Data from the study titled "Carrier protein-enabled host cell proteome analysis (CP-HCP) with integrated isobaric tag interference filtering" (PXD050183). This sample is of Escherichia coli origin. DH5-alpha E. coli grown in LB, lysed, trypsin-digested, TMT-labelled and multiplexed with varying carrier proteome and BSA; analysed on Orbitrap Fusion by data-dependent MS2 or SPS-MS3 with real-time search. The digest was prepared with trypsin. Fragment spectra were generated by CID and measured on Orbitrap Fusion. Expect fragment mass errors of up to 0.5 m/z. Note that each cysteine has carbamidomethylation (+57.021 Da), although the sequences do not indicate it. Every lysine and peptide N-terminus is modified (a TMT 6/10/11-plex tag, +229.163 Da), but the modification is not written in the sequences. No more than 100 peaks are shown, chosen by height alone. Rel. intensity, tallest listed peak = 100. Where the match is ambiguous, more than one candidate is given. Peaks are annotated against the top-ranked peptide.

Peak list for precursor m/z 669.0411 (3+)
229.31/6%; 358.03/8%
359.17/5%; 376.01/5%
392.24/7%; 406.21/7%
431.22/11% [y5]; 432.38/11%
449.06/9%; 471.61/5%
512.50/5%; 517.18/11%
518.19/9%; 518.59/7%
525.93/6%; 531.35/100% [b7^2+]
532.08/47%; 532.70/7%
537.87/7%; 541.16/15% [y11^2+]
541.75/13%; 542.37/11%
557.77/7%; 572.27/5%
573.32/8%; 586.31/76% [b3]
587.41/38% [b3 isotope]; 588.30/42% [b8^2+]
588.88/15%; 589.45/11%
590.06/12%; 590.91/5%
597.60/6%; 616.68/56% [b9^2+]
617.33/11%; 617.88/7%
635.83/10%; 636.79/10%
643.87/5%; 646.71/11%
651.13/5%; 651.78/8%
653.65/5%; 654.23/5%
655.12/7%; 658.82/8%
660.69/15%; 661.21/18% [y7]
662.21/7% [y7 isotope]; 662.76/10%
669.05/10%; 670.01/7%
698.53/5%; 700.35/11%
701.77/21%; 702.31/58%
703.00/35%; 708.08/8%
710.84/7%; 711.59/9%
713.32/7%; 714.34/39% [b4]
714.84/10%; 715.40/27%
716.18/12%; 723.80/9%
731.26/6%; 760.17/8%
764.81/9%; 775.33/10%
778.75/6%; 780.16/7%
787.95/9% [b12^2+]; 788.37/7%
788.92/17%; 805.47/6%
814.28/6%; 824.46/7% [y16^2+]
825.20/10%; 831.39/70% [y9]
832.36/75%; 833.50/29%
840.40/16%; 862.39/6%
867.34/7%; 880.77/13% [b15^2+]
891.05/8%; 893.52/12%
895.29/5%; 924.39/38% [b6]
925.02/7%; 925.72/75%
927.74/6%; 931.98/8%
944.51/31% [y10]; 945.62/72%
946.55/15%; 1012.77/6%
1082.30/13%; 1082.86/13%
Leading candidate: QIDQPLHLGITEAGGAR (high)
Modified residues: only the fixed ones; Monoisotopic mass: 2004.0955 Da; Error: +3.0 ppm; Explained intensity: 35%; Protein match: 4-hydroxy-3-methylbut-2-en-1-yl diphosphate synthase (flavodoxin) (ispG, P62622); Residues: 198-214; Species: Escherichia coli; Measured neutral mass: 2004.101 Da; Order not fixed by the main ion series: I2-D3, P5-L6, T11-E12, A13-G15, A16-R17